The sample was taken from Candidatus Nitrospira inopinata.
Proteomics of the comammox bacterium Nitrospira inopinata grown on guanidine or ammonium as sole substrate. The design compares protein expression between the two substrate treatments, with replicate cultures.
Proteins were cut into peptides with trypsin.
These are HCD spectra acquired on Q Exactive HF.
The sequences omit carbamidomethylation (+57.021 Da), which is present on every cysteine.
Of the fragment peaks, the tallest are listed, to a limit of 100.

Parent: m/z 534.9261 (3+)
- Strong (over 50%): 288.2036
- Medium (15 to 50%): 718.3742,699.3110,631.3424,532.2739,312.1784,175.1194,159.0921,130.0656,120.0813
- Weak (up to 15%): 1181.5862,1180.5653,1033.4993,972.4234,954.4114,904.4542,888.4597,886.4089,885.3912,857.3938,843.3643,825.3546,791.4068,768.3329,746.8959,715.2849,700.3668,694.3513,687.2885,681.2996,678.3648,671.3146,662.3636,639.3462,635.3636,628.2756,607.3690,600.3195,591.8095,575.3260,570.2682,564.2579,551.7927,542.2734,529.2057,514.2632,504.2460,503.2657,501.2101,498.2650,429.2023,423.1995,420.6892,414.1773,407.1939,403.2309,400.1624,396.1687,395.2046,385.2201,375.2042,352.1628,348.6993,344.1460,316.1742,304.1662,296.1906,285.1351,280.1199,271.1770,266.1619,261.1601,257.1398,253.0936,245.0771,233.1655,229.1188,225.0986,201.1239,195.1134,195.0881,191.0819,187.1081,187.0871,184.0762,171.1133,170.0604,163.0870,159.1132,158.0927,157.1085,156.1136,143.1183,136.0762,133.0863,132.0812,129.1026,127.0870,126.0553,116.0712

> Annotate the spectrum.
175.1194: y1 +R
288.2036: y2 +I
403.2309: y3 +D
532.2739: y4 +E
631.3424: y5 +V
316.1742: y5^2
718.3742: y6 +S
904.4542: y7 +W
1033.4993: y8 +E
1180.5653: y9 +F
171.1133: b2 +AV
423.1995: b4 +DH
570.2682: b5 +F
699.3110: b6 +E
885.3912: b7 +W
972.4234: b8 +S
157.1085: y1-H2O
158.0927: y1-NH3
271.1770: y2-NH3
385.2201: y3-H2O
514.2632: y4-H2O
700.3668: y6-H2O
681.2996: b6-H2O
954.4114: b8-H2O
143.1183: a2
395.2046: a4
542.2734: a5
671.3146: a6
857.3938: a7
159.1132: SV-CO internal
187.1081: SV internal
201.1239: VE-CO internal
225.0986: DH-CO internal
229.1188: VE internal
245.0771: ED internal
253.0936: DH internal
257.1398: HF-CO internal
285.1351: HF internal
344.1460: VED internal
352.1628: VDH internal
396.1687: HFE-H2O internal
400.1624: DHF internal
414.1773: HFE internal
529.2057: DHFE internal
120.0813: imm(F)
159.0921: imm(W)

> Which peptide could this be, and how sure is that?
AVDHFEWSVEDIR (near certain, 99%)

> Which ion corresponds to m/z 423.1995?
m/z 423.1995, ion b4, the first 4 residues (AVDH), charge 1+.

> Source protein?
Uncharacterized protein (NITINOP_1484, A0A0S4KVQ9), residues 303 to 315.